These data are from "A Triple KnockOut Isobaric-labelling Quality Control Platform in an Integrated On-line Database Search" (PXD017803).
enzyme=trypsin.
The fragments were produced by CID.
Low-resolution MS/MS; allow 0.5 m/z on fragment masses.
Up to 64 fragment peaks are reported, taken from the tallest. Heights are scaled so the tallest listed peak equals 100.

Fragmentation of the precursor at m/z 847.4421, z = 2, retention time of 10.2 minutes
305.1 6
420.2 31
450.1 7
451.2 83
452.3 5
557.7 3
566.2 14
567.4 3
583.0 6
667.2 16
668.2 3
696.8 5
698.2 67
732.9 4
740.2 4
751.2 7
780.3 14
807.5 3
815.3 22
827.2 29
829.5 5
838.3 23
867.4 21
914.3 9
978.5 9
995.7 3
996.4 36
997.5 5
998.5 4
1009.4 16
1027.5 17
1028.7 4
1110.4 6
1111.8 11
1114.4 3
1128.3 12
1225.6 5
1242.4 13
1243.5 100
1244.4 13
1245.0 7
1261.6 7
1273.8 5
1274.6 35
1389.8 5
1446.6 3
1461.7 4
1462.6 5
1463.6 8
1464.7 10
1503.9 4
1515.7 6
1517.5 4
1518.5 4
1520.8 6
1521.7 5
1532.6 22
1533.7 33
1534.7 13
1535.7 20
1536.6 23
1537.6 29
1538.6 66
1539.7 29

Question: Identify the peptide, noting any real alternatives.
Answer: (itraq8)-DYDESLTDK(itraq8) - 99%

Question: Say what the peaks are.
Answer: b1 at 420.2, y1 at 451.2, y1 iso1 at 452.3, y2 at 566.2, y2 iso1 at 567.4, y3 at 667.2, y3 iso1 at 668.2, b3 at 698.2, y4 at 780.3, b4 at 827.2, prec-H2O^2 at 838.3, y5 at 867.4, b5 at 914.3, y6-H2O at 978.5, y6 at 996.4, y6 iso1 at 997.5, b6-H2O at 1009.4, b6 at 1027.5, b6 iso1 at 1028.7, b7-H2O at 1110.4, b7 at 1128.3, b8 at 1243.5, b8 iso1 at 1244.4, y8 at 1274.6